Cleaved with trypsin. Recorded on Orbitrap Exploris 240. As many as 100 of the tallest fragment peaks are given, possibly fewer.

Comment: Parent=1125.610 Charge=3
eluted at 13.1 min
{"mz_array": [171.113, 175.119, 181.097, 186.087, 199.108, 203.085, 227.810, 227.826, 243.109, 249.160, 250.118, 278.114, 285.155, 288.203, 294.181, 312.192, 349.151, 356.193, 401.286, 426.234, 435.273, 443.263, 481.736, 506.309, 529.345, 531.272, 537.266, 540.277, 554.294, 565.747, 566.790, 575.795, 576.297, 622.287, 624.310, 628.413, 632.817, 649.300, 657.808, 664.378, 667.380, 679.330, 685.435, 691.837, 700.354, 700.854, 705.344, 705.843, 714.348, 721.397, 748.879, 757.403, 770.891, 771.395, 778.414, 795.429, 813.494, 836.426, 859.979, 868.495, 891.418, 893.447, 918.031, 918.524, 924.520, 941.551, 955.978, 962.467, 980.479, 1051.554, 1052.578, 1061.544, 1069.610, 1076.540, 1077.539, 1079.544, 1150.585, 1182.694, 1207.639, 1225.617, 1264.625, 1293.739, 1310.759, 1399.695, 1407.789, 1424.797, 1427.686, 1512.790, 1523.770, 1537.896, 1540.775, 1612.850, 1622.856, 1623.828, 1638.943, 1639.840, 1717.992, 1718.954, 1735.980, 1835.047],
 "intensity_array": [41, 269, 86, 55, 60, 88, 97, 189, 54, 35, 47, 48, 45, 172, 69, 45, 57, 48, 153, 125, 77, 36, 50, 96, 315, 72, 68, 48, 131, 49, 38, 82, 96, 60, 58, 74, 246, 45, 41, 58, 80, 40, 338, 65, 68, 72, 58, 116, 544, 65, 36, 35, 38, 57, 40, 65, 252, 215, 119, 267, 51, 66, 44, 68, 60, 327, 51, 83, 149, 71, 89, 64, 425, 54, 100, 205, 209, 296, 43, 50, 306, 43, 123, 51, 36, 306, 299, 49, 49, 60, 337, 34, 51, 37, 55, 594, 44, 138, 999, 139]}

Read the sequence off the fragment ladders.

The precursor's neutral mass is 3373.808 Da, given m/z 1125.610 and charge 3+.

y series, read from the C-terminus, beginning at water plus a proton (19.018):
y1 175.119: +156.101 = R
y2 288.203: +113.084 = L/I
y3 401.286: +113.083 = L/I
y4 529.345: +128.059 = Q
y5 628.413: +99.068 = V
y6 685.435: +57.022 = G
y7 813.494: +128.059 = Q
y8 941.551: +128.057 = Q
y9 1069.610: +128.059 = Q
y10 1182.694: +113.084 = L/I
y11 1310.759: +128.065 = Q
y12 1424.797: +114.038 = N
y(n) 1735.980: +311.183 = a stretch of undetermined residues
y(n) 1835.047: +99.067 = V
The whole peptide (MH+) lies 1539.77 above the last y ion, matching a stretch of undetermined residues

b series read N-terminus first; origin at a proton (1.007):
b(n) 435.273: +434.266 = a stretch of undetermined residues
b(n) 506.309: +71.036 = A
b(n) 664.378: +158.069 = a gap that fits A + S, or G + T (order open)
b(n) 721.397: +57.019 = G
b(n) 836.426: +115.029 = maybe D
b(n) 893.447: +57.021 = G
b(n) 980.479: +87.032 = S
b(n) 1079.544: +99.065 = V
b(n) 1150.585: +71.041 = A
b(n) 1264.625: +114.040 = N
b(n) 1427.686: +163.061 = Y
b(n) 1540.775: +113.089 = L/I
b(n) 1639.840: +99.065 = V

Combined: [434.266 Da]A[158.069 Da]G[115.029 Da]GSVANYLV[311.183 Da]NQLQQQGVQLLR. These steps give only the mass of each gap. Leu and Ile weigh the same, so both are written L.

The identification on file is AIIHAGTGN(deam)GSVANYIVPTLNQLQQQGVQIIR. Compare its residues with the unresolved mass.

AIIH accounts for the 434.266 gap (calc. 434.264).
GT accounts for the 158.069 gap (calc. 158.069).
N(deam) accounts for the 115.029 gap (calc. 115.027).
PTL accounts for the 311.183 gap (calc. 311.185).
The peptide's calculated mass is 3373.811 Da.

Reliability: 99%
Explained peaks: 171.11 = internal-VA, 175.12 = y1, 181.10 = internal-PT-18, 186.09 = internal-AN, 199.11 = internal-PT, 243.11 = internal-NQ, 250.12 = internal-NY-28, 278.11 = internal-NY, 285.16 = internal-VAN, 288.20 = y2, 294.18 = internal-PTL-18, 312.19 = internal-PTL, 349.15 = internal-ANY, 356.19 = internal-LNQ, 401.29 = y3, 426.23 = internal-PTLN, 435.27 = b4, 481.74 = b11-18^2+, 506.31 = b5, 529.35 = y4, 531.27 = b12-18^2+, 540.28 = b12^2+, 554.29 = internal-PTLNQ, 566.79 = b13-18^2+, 575.80 = b13^2+, 576.30 = b13^2+ M+1, 624.31 = b14-17^2+, 628.41 = y5, 632.82 = b14^2+, 664.38 = b7, 667.38 = internal-PTLNQL, 685.44 = y6, 705.34 = b15-18^2+, 714.35 = b15^2+, 721.40 = b8, 770.89 = b16^2+, 771.40 = b16^2+ M+1, 813.49 = y7, 836.43 = b9, 859.98 = y15-17^2+, 868.50 = y15^2+, 893.45 = b10, 918.03 = y16^2+, 918.52 = y16^2+ M+1, 924.52 = y8-17, 941.55 = y8, 962.47 = b11-18, 980.48 = b11, 1051.55 = a12, 1052.58 = y9-17, 1061.54 = b12-18, 1069.61 = y9, 1079.54 = b12, 1150.59 = b13, 1182.69 = y10, 1264.63 = b14, 1310.76 = y11, 1399.70 = a15, 1424.80 = y12, 1427.69 = b15, 1540.78 = b16, 1639.84 = b17, 1718.95 = y15-17, 1735.98 = y15, 1835.05 = y16